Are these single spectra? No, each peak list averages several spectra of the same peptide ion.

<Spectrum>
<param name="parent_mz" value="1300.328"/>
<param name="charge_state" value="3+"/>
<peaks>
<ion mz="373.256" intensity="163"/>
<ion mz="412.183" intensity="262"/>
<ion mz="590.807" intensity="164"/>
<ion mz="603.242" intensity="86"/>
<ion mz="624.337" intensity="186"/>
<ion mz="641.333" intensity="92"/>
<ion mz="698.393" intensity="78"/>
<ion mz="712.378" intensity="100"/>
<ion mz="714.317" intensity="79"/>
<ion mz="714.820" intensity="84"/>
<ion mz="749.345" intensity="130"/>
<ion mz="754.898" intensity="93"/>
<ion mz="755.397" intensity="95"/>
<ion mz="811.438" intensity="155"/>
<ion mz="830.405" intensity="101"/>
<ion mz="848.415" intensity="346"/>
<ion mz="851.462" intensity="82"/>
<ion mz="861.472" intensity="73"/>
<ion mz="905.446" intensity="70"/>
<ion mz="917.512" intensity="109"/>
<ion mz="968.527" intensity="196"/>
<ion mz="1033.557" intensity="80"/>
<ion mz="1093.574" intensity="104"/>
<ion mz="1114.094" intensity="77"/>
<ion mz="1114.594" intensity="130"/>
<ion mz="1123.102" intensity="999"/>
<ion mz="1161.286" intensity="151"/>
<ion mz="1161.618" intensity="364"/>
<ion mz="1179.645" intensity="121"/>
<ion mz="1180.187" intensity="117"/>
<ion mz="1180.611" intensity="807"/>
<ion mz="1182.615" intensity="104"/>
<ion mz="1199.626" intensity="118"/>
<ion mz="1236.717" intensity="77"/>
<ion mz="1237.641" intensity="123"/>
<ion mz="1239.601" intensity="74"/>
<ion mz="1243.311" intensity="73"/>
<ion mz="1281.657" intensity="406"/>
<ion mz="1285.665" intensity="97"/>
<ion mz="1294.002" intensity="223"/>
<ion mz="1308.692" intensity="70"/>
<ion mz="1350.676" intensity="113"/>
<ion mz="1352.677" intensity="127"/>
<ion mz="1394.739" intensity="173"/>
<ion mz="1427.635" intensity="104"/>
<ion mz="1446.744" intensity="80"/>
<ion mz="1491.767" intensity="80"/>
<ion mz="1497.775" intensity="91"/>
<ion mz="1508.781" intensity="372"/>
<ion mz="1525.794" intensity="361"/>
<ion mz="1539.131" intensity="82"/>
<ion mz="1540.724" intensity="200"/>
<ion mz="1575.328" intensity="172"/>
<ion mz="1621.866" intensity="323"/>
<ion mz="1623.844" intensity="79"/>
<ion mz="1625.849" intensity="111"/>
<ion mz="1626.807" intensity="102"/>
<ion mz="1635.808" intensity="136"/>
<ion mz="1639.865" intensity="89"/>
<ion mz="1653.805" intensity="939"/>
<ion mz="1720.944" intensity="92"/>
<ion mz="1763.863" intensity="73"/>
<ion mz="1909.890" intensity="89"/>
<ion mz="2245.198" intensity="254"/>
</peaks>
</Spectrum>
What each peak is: y3 +VVR at 373.256 | y6 +HSD at 712.378 | y8 +KQ at 968.527 | y10 +PD at 1180.611 | y10²⁺ at 590.807 | y11 +T at 1281.657 | y11²⁺ at 641.333 | y12 +L at 1394.739 | y13 +N at 1508.781 | y13²⁺ at 754.898 | y14 +I at 1621.866 | y14²⁺ at 811.438 | y15 +V at 1720.944 | y16²⁺ +L at 917.512 | y26²⁺ at 1497.775 | y29²⁺ +KVG at 1639.865 | b7 at 749.345 | b8 +V at 848.415 | b9 +G at 905.446 | b13 at 1427.635 | b13²⁺ at 714.317 | b14 +L at 1540.724 | b15 +I at 1653.805 | b32²⁺ at 1763.863 | y13-NH3 at 1491.767 | y20-H2O²⁺ at 1114.594 | b6-H2O at 603.242 | b8-H2O at 830.405 | b15-H2O at 1635.808 | b13²⁺ isotope at 714.820 | y13²⁺ isotope at 755.397
Leading candidate: ATEN[Deamidated]GFKVGTYEELIPQ[Deamidated]ADLVINLTPDKQHSDVVR
Estimated confidence: 0.99
Competing matches: none close
Mods: deamidation on N4 and deamidation on Q17; Chemical formula: C172H272N44O59; Monoisotopic mass: 3897.9636 Da; Share of listed intensity explained: 54%; Cleavages seen: 17 of 34; Order not fixed by the main ion series: A1-F6, T10-E13, P16-D19, P26-D27, K28-Q29, H30-D32, V33-R35

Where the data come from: Species sampled: Escherichia coli. Fragment ions were generated by HCD.